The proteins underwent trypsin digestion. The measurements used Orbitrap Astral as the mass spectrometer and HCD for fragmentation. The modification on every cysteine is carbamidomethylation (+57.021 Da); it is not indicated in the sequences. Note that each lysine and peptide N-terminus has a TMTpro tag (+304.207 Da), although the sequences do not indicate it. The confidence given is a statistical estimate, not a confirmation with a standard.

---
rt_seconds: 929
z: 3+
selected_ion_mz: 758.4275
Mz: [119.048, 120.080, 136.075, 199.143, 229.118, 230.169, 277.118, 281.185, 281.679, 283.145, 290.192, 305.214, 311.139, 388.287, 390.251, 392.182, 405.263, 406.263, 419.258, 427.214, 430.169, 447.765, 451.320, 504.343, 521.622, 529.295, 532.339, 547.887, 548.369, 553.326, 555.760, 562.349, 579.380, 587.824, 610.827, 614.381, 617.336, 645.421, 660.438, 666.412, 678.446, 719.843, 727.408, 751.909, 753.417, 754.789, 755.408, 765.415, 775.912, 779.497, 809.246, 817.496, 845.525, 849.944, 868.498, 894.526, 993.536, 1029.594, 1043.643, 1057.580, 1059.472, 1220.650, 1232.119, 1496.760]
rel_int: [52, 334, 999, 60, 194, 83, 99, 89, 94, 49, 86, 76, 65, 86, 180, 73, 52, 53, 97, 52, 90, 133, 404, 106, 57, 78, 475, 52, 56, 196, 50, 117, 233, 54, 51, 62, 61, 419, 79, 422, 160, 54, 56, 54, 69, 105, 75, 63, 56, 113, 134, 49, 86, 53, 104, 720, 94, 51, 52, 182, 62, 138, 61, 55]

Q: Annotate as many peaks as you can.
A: 451.32 -> y1 +K, 579.38 -> y2 +Q, 290.19 -> y2^2+, 678.45 -> y3 +V, 406.26 -> b1 +T, 553.33 -> b2 +F, 666.41 -> b3 +I, 779.50 -> b4 +I, 894.53 -> b5 +D, 1057.58 -> b6 +Y, 1220.65 -> b7 +Y, 1496.76 -> b9 +FE, 562.35 -> y2-NH3, 281.68 -> y2-NH3^2+, 660.44 -> y3-H2O, 1029.59 -> a6, 199.14 -> internal VV, 229.12 -> internal ID, 277.12 -> internal FE, 283.15 -> internal YF-CO, 311.14 -> internal YF, 392.18 -> internal IDY, 120.08 -> immonium F, 136.08 -> immonium Y, 305.21 -> intact tag

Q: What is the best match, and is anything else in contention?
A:
* TFIIDYYFEVVQK (0.99)

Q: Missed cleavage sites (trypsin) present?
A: No.

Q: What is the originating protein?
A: Copine-3 (CPNE3, O75131), residues 62 to 74.

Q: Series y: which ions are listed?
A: y1, y2 and y3.